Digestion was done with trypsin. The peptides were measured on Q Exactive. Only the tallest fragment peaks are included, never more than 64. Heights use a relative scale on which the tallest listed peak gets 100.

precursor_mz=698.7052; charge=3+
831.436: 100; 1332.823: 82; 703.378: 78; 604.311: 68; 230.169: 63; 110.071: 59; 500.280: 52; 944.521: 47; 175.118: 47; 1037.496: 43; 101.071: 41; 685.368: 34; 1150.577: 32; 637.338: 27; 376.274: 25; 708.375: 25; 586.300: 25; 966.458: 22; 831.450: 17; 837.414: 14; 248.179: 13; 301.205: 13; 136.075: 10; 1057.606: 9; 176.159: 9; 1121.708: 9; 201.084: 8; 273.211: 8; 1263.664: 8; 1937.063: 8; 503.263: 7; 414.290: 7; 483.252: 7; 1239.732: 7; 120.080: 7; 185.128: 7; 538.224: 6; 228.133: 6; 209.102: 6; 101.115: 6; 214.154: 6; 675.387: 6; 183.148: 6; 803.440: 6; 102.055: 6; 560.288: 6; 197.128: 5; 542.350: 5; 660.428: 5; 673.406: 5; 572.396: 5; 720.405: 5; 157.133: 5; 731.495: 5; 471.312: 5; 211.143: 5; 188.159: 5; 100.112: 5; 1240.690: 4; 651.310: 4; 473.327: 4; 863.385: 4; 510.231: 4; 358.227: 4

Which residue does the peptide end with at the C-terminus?
R, that is, arginine.

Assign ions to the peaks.
175.12 y1 +R; 500.28 y4 +PLD; 637.34 y5 +H; 708.38 y6 +A; 837.41 y7 +E; 966.46 y8 +E; 1037.50 y9 +A; 1150.58 y10 +L; 1263.66 y11 +I; 301.21 b1 +[TMT6plex]-A; 503.26 b3 +DS; 604.31 b4 +T; 703.38 b5 +V; 831.44 b6 +Q; 944.52 b7 +I; 1057.61 b8 +L; 483.25 y4-NH3; 586.30 b4-H2O; 685.37 b5-H2O; 273.21 a1; 675.39 a5; 803.44 a6; 157.13 int(LA-CO); 183.15 int(PL-CO); 185.13 int(LA); 201.08 int(AE); 209.10 int(AH); 211.14 int(PL); 228.13 int(VQ); 101.07 Q immonium; 102.06 E immonium; 110.07 H immonium; 230.17 tag ion

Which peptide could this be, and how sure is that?
[TMT6plex]-ADSTVQILAEEAHPLDR
Assignment confidence: 99%

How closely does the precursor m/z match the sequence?
With a calculated m/z of 698.7058, the error comes to -0.9 ppm.

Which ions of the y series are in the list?
y1, y4, y5, y6, y7, y8, y9, y10 and y11.

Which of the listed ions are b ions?
b1, b3, b4, b5, b6, b7 and b8.

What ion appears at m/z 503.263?
m/z 503.263 represents b3, namely the first 3 residues (ADS), charge 1+.